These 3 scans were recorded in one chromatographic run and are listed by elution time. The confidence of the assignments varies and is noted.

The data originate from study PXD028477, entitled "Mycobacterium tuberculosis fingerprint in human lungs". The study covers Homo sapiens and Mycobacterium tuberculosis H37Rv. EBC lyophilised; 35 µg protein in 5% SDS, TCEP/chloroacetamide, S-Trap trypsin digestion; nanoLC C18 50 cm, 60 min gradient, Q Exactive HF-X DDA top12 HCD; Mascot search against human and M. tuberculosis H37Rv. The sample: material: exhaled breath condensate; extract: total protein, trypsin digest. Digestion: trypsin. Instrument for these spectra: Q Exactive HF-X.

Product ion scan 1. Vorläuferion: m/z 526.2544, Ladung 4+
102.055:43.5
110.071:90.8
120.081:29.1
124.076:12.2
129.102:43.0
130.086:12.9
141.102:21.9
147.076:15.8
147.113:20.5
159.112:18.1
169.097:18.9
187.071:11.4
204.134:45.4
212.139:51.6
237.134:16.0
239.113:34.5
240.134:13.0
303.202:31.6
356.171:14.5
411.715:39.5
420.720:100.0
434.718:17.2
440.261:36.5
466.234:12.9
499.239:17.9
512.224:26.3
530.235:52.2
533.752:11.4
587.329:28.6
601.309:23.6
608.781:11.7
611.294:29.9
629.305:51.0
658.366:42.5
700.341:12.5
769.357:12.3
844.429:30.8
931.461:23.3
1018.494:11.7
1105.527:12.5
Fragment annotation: none
Top hit: not identified

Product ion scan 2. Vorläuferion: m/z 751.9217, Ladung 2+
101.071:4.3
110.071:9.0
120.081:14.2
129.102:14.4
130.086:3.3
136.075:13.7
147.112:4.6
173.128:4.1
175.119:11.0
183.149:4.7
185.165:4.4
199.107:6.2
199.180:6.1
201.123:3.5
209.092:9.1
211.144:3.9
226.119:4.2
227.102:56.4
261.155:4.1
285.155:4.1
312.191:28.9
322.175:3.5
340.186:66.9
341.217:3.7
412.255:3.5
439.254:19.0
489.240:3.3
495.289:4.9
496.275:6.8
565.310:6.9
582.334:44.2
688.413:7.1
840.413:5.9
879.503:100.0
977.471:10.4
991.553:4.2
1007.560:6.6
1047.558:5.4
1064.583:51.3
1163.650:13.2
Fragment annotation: 175.119 [y1 +R] | 582.334 [y6] | 879.503 [y9 +PSI] | 1007.560 [y10 +Q] | 1064.583 [y11 +G] | 1163.650 [y12 +V] | 227.102 [b2 +(fo)-TP] | 340.186 [b3 +I] | 439.254 [b4 +V] | 496.275 [b5 +G] | 565.310 [y6-NH3] | 1047.558 [y11-NH3] | 209.092 [b2-H2O] | 322.175 [b3-H2O] | 199.107 [a2] | 312.191 [a3] | 173.128 [int(SI-CO)] | 183.149 [int(PI-CO)] | 201.123 [int(SI)] | 211.144 [int(PI)] | 226.119 [int(QP)] | 285.155 [int(VGQ)] | 495.289 [int(PIVGQ)] | 101.071 [immonium Q]
Top hit: (fo)-TPIVGQPSIPGGPVR (85%) or another sequence or form (15%)
Mass error: +2.4 ppm
Explained intensity: 81%
Bond coverage: 7 of 14
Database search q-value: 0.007
Protein: Alpha-2-HS-glycoprotein (AHSG, P12763)
Order not fixed by the main ion series: T1-P2, P7-I9, P10-V14

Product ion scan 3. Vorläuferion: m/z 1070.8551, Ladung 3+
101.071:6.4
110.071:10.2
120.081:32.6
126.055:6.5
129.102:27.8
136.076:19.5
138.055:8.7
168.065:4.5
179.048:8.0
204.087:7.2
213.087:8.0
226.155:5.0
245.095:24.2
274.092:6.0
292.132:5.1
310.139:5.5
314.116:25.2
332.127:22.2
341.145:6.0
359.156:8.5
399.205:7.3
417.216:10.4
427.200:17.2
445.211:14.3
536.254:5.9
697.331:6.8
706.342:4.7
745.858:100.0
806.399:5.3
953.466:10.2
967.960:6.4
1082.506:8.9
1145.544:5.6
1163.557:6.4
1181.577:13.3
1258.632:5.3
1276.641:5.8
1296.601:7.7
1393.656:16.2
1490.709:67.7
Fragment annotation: 179.048 [y1 +C(cam)] | 292.132 [y2 +L] | 536.254 [y4 +PF] | 806.399 [y6 +NR] | 953.466 [y7 +F] | 1082.506 [y8 +E] | 1181.577 [y9 +V] | 1296.601 [y10 +D] | 1393.656 [y11 +P] | 697.331 [y11++] | 1490.709 [y12 +P] | 745.858 [y12++] | 967.960 [y16++] | 359.156 [b4] | 1163.557 [b12] | 1276.641 [b13 +I] | 341.145 [b4-H2O] | 1145.544 [b12-H2O] | 1258.632 [b13-H2O] | 213.087 [int(PD)] | 245.095 [int(PM(ox))] | 310.139 [int(PPD)] | 314.116 [int(PM(ox)S-H2O)] | 332.127 [int(PM(ox)S)] | 445.211 [int(IPM(ox)S)] | 120.081 [immonium F]
Top hit: GTEAVGSTFLEAIPM(ox)SLPPDVEFNRPFLC(cam) (80%) or GTEAVGSTFLEAIP(ox)MSLPPDVEFNRPFLC(cam) (5%)
The doubt is over which residue is modified.
Protein: Alpha-1-antiproteinase (SERPINA1, P34955)